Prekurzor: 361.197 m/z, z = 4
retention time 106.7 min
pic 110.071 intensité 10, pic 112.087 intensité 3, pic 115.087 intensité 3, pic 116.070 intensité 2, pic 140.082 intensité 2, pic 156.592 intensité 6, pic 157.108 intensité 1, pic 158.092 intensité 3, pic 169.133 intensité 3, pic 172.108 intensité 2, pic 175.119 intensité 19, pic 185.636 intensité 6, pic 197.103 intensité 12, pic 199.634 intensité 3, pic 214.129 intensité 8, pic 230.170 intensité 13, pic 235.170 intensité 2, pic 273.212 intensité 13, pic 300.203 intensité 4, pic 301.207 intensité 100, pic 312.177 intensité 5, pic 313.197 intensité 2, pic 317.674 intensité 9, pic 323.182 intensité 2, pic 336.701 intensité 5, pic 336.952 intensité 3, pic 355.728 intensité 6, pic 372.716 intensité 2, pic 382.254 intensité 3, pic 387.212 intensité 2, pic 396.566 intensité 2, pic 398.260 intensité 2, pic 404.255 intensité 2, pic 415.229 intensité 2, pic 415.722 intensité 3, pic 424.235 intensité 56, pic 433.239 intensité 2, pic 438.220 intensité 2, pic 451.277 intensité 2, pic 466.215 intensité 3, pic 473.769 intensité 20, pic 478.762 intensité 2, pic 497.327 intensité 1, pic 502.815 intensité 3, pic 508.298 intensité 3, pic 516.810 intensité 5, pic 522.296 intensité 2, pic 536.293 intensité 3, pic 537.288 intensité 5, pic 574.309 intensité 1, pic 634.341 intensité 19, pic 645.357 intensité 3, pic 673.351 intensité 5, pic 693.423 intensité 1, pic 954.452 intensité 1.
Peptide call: [TMT6plex]-APVGRPVS[Phospho]GHR
Match confidence: 99%
Modified residues: a TMT 6/10/11-plex tag on the N-terminus and phosphorylation on S8 | Molecular formula: C56[13C]4H102N20[15N]O18P | Monoisotopic mass: 1440.7554 Da | Share of listed intensity explained: 75% | Bond coverage: 8 of 10 | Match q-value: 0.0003 | Protein: Uncharacterized protein (CHLRE_06g278194v5, A8J907) | Location: 400-410 | Species: Chlamydomonas reinhardtii | Stretches of unproven order: G4-R5, V7-S8
Annotation: immonium H = 110.071, immonium R-NH3 = 112.087, y2²⁺ = 156.592, y1-H2O = 157.108, y1-NH3 = 158.092, y1 = 175.119, int. GR = 214.129, cleaved tag = 230.170, a1 = 273.212, b1 = 301.207, y2 = 312.177, int. VGR = 313.197, y6-H3PO4²⁺ = 317.674, precursor-H3PO4⁴⁺ = 336.701, precursor-H3PO4⁴⁺ 13C = 336.952, b5²⁺ = 355.728, b2 = 398.260, b6²⁺ = 404.255, y8-H3PO4²⁺ = 424.235, y4-H3PO4 = 438.220, y9-H3PO4²⁺ = 473.769, b3 = 497.327, b9-H3PO4²⁺ = 516.810, y10-H3PO4²⁺ = 522.296, b8²⁺ = 537.288, b5-NH3 = 693.423

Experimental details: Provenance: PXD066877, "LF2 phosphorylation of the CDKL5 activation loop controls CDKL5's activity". The analysed material came from Chlamydomonas reinhardtii. Cleaved with trypsin. Spectra were acquired by HCD fragmentation.